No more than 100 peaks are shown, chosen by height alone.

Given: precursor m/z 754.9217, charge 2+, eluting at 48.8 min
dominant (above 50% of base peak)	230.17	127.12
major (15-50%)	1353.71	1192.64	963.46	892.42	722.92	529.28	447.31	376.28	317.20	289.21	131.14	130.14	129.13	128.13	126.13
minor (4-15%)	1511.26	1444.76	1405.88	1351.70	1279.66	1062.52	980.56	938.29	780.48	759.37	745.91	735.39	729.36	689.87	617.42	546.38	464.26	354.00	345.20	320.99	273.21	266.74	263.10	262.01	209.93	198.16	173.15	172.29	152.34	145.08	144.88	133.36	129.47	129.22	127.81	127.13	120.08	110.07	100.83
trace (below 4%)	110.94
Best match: [TMT6plex]-SPDEAYAVAK[TMT6plex]
ID confidence: 0.99
Elemental formula: C62[13C]8H111N13[15N]2O21
Monoisotopic mass: 1507.8288 Da
Precursor error: +0.0 ppm
Matched intensity: 69%
Backbone bonds with an ion: 7 of 9
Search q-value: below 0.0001
Organism: Felis catus
Precursor neutral mass: 1507.829 Da
Ion assignments: 127.12 reporter ion; 230.17 intact tag; 131.14 reporter ion; 126.13 reporter ion; 129.13 reporter ion; 128.13 reporter ion; 130.14 reporter ion; 376.28 y_1; 1192.64 y_9; 963.46 b_7; 317.20 b_1; 529.28 b_3; 447.31 y_2; 892.42 b_6; 289.21 a_1; 745.91 precursor-H2O^2; 980.56 y_7; 127.13 reporter ion; 617.42 y_4; 729.36 b_5; 1062.52 b_8; 780.48 y_5; 546.38 y_3

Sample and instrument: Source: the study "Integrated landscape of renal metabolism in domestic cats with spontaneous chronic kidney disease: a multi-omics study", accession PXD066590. Sampled organism(s): Felis catus. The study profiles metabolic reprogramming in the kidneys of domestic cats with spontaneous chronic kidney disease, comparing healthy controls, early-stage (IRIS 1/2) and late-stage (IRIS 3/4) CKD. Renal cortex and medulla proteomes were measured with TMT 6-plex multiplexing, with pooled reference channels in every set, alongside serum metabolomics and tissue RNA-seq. Conditions of this sample: material: kidney cortex. The enzyme used for digestion was trypsin. Instrument: Orbitrap Fusion Lumos.